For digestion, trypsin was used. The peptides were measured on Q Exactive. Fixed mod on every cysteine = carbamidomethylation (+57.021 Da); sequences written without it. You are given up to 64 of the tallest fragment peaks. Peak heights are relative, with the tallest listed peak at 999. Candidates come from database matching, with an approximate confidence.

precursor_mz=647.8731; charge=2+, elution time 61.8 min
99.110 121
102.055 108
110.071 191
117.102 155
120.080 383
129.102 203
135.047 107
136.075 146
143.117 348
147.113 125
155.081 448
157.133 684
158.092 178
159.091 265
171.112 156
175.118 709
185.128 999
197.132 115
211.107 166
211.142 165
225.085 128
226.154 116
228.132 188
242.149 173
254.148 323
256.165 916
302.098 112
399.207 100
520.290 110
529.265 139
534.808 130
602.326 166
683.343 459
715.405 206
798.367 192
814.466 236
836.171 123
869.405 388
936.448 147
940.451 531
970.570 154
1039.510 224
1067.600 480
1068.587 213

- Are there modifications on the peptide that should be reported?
  No, none.

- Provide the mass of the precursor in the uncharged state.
  With 1.00728 as the proton mass, (m/z − 1.00728) × 2 = 1293.732 Da.

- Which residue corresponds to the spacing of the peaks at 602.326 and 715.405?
  Difference 113.079, in line with leucine or isoleucine (L/I) (residue mass 113.084).

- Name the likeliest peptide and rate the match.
  VQPGVVLAELNR [very strong]

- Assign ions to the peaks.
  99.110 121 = ?
102.055 108 = immonium E
110.071 191 = ?
117.102 155 = ?
120.080 383 = ?
129.102 203 = ?
135.047 107 = ?
136.075 146 = ?
143.117 348 = ?
147.113 125 = ?
155.081 448 = ?
157.133 684 = ?
158.092 178 = y1-NH3
159.091 265 = ?
171.112 156 = ?
175.118 709 = y1
185.128 999 = ?
197.132 115 = ?
211.107 166 = b2-NH3
211.142 165 = ?
225.085 128 = ?
226.154 116 = ?
228.132 188 = b2
242.149 173 = ?
254.148 323 = int(PGV)
256.165 916 = int(GVV)
302.098 112 = ?
399.207 100 = ?
520.290 110 = ?
529.265 139 = ?
534.808 130 = ?
602.326 166 = y5
683.343 459 = ?
715.405 206 = y6
798.367 192 = ?
814.466 236 = y7
836.171 123 = ?
869.405 388 = ?
936.448 147 = ?
940.451 531 = ?
970.570 154 = y9
1039.510 224 = ?
1067.600 480 = y10
1068.587 213 = ?

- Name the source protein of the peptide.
  D-lactate dehydrogenase (cytochrome) (NITMOv2_1866, A0A0K2GBE0), residues 133 to 144.

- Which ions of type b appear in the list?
  b2.

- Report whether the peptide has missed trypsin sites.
  No, none.

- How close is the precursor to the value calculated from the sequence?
  The calculated m/z equals 647.8775; accordingly, the error equals -6.8 ppm.